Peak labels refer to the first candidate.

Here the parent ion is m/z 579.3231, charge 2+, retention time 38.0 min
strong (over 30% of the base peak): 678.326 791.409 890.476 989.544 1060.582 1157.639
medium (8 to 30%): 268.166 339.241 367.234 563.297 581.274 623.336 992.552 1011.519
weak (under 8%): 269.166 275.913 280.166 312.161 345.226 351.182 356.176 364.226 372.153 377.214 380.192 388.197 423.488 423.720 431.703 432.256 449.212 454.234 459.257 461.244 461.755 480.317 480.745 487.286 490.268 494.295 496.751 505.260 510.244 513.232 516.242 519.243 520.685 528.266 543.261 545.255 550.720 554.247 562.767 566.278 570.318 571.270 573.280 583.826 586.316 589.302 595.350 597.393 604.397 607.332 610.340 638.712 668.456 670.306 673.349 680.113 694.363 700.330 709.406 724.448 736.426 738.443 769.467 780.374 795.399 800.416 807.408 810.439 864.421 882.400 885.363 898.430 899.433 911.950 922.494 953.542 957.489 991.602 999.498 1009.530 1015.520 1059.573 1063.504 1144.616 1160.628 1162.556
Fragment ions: y3 +GLR 345.226, y4 +S 432.256, y5 +M 563.297, y6 +D 678.326, y7 +I 791.409, y8 +V 890.476, y9 +V 989.544, y10 +A 1060.582, b3 +PAV 268.166, b4 +V 367.234, b5 +I 480.317, b6 +D 595.350, a4 339.241, parent-H2O++ 570.318, parent 1157.639
Peptide call: PAVVIDMSGLR [near certain]
Modified residues: none; Molecular formula: C50H88N14O15S; Calculated monoisotopic mass: 1156.6274 Da; Matched intensity: 59%; Protein's organism: Homo sapiens; Neutral mass: 1156.632 Da; Peptide ends: one end was not made by the enzyme; Order not shown by the fragments: G9-R11

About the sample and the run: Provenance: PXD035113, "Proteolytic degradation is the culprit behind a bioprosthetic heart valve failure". Sample from Homo sapiens. Proteins were proteolysed with trypsin. Instrument of acquisition: maXis.